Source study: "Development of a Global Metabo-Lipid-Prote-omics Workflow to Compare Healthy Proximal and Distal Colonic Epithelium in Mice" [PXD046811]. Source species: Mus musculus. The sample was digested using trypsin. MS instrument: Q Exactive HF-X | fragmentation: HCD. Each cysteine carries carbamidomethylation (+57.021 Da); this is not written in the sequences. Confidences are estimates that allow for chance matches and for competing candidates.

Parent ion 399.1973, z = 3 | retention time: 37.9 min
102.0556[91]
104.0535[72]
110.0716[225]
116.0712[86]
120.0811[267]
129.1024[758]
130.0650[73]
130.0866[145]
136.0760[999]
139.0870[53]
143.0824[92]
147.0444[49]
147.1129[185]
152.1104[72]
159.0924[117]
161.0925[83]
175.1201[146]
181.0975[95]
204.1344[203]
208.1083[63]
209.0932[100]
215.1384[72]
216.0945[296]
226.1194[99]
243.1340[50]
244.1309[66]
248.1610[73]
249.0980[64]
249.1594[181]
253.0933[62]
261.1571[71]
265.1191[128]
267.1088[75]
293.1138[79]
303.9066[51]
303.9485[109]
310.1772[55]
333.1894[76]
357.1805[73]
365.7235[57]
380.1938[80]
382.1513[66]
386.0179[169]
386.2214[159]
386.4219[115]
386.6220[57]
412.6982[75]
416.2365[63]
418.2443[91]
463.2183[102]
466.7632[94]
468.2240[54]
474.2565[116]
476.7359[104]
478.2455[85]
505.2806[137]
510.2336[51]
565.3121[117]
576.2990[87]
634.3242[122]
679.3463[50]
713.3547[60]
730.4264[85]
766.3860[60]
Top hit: DKWSNFDRK
Conf.: 90%
Next best: -
Modifications: none
Molecular formula: C53H78N16O16
Precursor mass error: -6.8 ppm
Bonds covered: 7 of 8
Source protein: Sodium/hydrogen exchanger 3 (Slc9a3, G3X939)
Residues: 500-508
Neutral mass: 1194.570 Da
Ion assignments:
mz,ion
147.1129,y1
152.1104,y2^2
418.2443,y3
565.3121,y4
679.3463,y5
766.3860,y6
476.7359,y7^2
244.1309,b2
129.1024,y1-18
130.0866,y1-17
468.2240,y7-17^2
226.1194,b2-18
120.0811,immonium F
159.0924,immonium W